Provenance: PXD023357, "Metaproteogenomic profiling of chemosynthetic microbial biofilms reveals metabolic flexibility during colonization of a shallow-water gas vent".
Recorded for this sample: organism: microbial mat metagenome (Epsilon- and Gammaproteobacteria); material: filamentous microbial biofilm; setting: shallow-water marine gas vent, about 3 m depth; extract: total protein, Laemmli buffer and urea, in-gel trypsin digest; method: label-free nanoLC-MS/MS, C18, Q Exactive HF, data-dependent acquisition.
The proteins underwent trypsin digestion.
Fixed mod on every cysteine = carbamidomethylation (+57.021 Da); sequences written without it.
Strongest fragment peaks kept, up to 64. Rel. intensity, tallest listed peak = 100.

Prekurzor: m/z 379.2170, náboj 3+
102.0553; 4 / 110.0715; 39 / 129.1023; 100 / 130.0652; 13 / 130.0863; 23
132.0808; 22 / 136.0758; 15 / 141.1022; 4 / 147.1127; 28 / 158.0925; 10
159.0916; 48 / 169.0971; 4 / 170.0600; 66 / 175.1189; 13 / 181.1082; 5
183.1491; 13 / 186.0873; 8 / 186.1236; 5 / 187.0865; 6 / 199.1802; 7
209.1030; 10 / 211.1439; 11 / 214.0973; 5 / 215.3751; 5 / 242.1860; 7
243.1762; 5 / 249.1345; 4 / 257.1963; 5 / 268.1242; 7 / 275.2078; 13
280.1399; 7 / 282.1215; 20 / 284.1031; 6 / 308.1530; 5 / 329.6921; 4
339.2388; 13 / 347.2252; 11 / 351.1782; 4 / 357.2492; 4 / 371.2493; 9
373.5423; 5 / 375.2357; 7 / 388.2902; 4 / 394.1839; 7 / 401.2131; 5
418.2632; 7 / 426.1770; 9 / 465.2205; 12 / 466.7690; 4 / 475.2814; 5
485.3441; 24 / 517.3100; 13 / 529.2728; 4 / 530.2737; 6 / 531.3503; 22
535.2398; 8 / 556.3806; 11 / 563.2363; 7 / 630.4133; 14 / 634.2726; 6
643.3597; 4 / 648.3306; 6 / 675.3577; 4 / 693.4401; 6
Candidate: WNAAHAPLKK
Confidence in the match: 99%
Modifications: none
Calculated monoisotopic mass: 1134.6298 Da
Error: -0.6 ppm
Cleavages seen: 8 of 9
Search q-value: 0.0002
Order taken from the database: none
Assignments:
102.0553; 4 ? / 110.0715; 39 immonium H / 129.1023; 100 y1-H2O / 130.0652; 13 ? / 130.0863; 23 y1-NH3
132.0808; 22 ? / 136.0758; 15 ? / 141.1022; 4 ? / 147.1127; 28 y1 / 158.0925; 10 ?
159.0916; 48 immonium W / 169.0971; 4 ? / 170.0600; 66 ? / 175.1189; 13 ? / 181.1082; 5 ?
183.1491; 13 ? / 186.0873; 8 ? / 186.1236; 5 ? / 187.0865; 6 ? / 199.1802; 7 ?
209.1030; 10 ? / 211.1439; 11 ? / 214.0973; 5 ? / 215.3751; 5 ? / 242.1860; 7 ?
243.1762; 5 y4^2+ / 249.1345; 4 ? / 257.1963; 5 y2-H2O / 268.1242; 7 ? / 275.2078; 13 y2
280.1399; 7 internal AAH / 282.1215; 20 b5-NH3^2+ / 284.1031; 6 b2-NH3 / 308.1530; 5 ? / 329.6921; 4 ?
339.2388; 13 internal PLK / 347.2252; 11 y6^2+ / 351.1782; 4 internal AAHA / 357.2492; 4 ? / 371.2493; 9 ?
373.5423; 5 precursor-NH3^3+ / 375.2357; 7 ? / 388.2902; 4 y3 / 394.1839; 7 internal NAAH / 401.2131; 5 ?
418.2632; 7 y8^2+ / 426.1770; 9 b4-NH3 / 465.2205; 12 ? / 466.7690; 4 y9-NH3^2+ / 475.2814; 5 y9^2+
485.3441; 24 y4 / 517.3100; 13 ? / 529.2728; 4 ? / 530.2737; 6 ? / 531.3503; 22 ?
535.2398; 8 ? / 556.3806; 11 y5 / 563.2363; 7 b5-NH3 / 630.4133; 14 ? / 634.2726; 6 b6-NH3
643.3597; 4 ? / 648.3306; 6 ? / 675.3577; 4 ? / 693.4401; 6 y6